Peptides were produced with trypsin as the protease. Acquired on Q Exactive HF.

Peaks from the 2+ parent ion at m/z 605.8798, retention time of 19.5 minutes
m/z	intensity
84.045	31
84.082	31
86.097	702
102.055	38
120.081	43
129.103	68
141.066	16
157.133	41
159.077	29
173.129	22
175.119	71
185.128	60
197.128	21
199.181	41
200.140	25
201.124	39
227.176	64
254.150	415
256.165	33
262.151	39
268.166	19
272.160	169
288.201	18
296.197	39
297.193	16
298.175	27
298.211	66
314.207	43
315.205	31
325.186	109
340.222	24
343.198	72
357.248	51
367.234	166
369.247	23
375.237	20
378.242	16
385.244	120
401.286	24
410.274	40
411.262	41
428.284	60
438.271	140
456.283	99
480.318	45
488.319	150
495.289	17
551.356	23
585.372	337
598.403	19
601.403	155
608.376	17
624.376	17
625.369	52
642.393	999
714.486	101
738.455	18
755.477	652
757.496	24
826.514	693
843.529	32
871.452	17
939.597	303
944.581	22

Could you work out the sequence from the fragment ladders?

Precursor neutral mass is 1209.745 Da (m/z 605.8798, charge state 2+).

y fragments, read from the C-terminus, starting with one water and one proton (19.018):
y1 175.119: +156.101 = R
y2 262.151: +87.032 = S
y3 375.237: +113.086 = L/I
y4 488.319: +113.082 = L/I
y5 585.372: +97.053 = P
y6 642.393: +57.021 = G
y7 755.477: +113.084 = L/I
y8 826.514: +71.037 = A
y9 939.597: +113.083 = L/I
Mass difference, last y ion to MH+: 271.16 = an unresolved gap

b ions read from the N-terminal end; the starting point is a proton (1.007):
b2 159.077: +158.070 = tentatively A + S, or G + T, order unknown
b3 272.160: +113.083 = L/I
b4 385.244: +113.084 = L/I
b5 456.283: +71.039 = A

Putting the steps together: <gap 158.070>LLALGPLLSR. This is not a full sequence. L is written for L/I.

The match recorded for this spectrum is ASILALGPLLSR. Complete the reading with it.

AS accounts for the 158.070 gap (calc. 158.069).
Whole peptide: calculated 1209.745 Da, measured 1209.745.

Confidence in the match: secure, 99%
Ions assigned:
642.393  y6
86.097  immonium L/I
826.514  y8
755.477  y7
254.150  b3-H2O
585.372  y5
939.597  y9
272.160  b3
367.234  b4-H2O
488.319  y4
438.271  b5-H2O
385.244  b4
456.283  b5
175.119  y1
298.211  int(ILA)
227.176  int(IL)
185.128  int(LA)
428.284  a5
625.369  y6-NH3
357.248  a4
314.207  int(SIL)
157.133  int(LA-CO)
199.181  int(IL-CO)
411.262  int(PLLS)
201.124  int(SI)
296.197  int(SIL-H2O)
262.151  y2
159.077  b2
551.356  b6-H2O
173.129  int(SI-CO)
375.237  y3
268.166  int(LGP)
738.455  y7-NH3
608.376  b7-H2O
141.066  b2-H2O
378.242  y7^2